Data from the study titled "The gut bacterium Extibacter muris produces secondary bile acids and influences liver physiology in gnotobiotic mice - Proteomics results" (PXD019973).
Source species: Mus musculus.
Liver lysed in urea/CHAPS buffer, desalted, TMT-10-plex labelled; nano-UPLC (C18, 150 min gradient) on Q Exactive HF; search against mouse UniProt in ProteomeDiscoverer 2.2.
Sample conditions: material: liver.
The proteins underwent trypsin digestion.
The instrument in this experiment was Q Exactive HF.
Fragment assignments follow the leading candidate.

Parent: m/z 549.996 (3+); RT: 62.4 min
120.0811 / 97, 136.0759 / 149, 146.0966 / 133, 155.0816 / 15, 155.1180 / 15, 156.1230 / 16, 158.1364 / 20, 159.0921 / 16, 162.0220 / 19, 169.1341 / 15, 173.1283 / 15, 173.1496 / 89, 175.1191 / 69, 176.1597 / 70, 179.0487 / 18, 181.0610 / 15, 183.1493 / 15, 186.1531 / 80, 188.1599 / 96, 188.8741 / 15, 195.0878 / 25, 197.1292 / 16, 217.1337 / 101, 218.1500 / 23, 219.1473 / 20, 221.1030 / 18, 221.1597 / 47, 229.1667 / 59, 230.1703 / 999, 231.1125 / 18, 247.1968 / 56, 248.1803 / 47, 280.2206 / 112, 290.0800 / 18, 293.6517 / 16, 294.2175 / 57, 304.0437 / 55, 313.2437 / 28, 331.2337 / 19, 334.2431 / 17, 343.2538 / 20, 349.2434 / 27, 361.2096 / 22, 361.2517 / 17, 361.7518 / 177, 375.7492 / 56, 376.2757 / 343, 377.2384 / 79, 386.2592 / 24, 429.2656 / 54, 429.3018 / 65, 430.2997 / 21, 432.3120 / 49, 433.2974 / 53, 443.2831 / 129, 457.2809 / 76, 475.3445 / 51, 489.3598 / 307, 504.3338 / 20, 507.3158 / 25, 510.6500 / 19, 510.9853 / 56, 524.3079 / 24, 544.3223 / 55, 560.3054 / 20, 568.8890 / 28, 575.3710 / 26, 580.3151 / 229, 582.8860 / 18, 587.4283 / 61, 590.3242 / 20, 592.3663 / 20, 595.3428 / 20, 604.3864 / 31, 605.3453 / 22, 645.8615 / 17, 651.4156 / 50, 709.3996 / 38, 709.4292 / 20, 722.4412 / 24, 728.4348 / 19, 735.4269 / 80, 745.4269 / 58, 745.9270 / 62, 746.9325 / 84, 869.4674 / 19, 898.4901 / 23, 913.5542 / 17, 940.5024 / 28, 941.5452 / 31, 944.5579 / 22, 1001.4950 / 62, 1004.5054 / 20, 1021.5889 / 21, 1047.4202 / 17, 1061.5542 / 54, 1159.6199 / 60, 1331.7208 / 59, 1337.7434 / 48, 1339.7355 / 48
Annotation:
  376.2757 y1 +K[+229.1629]
  489.3598 y2 +L
  604.3864 y3 +D
  735.4269 y4 +M
  898.4901 y5 +Y
  1061.5542 y6 +Y
  587.4283 b1 +[+229.1629]-K[+229.1629]
  294.2175 b1^2
  375.7492 b2^2 +Y
  913.5542 b3 +Y
  457.2809 b3^2
  1159.6199 b5 +MD
  580.3151 b5^2
  544.3223 parent-17^3
  136.0759 imm(Y)
  230.1703 whole tag
Possible peptides:
#1 [+229.1629]-K[+229.1629]YYMDLK[+229.1629] - confident
PTMs: a TMT 6/10/11-plex tag on the N-terminus, a TMT 6/10/11-plex tag on K1 and a TMT 6/10/11-plex tag on K7
Elemental formula: C69[13C]12H129N12[15N]3O18S
Theoretical neutral mass: 1646.9674 Da
Share of listed intensity explained: 43%
Observed mass: 1646.966 Da
Order taken from the database: none